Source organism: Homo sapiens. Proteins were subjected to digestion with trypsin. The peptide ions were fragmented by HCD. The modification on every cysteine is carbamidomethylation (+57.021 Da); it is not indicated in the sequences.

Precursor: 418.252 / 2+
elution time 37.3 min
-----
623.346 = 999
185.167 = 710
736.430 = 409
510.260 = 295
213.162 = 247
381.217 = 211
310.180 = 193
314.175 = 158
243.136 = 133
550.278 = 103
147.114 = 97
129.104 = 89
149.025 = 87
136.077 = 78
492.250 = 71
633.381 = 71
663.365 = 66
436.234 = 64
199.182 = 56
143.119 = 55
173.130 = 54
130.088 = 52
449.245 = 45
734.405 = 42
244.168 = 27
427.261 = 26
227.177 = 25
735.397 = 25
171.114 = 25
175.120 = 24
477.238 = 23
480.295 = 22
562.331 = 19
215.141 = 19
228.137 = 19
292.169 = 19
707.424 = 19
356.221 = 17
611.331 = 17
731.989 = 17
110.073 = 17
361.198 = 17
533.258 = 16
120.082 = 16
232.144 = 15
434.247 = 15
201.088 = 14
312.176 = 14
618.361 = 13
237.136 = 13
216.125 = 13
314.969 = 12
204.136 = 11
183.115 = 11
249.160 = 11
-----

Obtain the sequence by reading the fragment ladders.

A precursor at m/z 418.252 with charge 2+ means a neutral mass of 834.489 Da.

With water plus a proton (19.018) as the starting point, the y ladder from the C-terminus reads:
y1 147.114: +128.096 = K
y2 310.180: +163.066 = Y
y3 381.217: +71.037 = A
y4 510.260: +129.043 = E
y5 623.346: +113.086 = L/I
y6 736.430: +113.084 = L/I
The whole peptide (MH+) lies 99.07 above the last y ion, matching V

VLIEAYK, calculated mass 834.485 Da, is the peptide that was matched. The ladders do not distinguish L from I.

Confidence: 99%
Annotation:
129.104 y1-H2O
130.088 y1-NH3
136.077 immonium Y
147.114 y1
185.167 a2
199.182 internal-LI-CO
201.088 internal-EA
213.162 b2
215.141 internal-IE-CO
227.177 internal-LI
243.136 internal-IE
292.169 y2-H2O
310.180 y2
312.176 y5^2
314.175 internal-IEA
356.221 internal-LIE
381.217 y3
427.261 internal-LIEA
477.238 internal-IEAY
492.250 y4-H2O
510.260 y4
623.346 y5
736.430 y6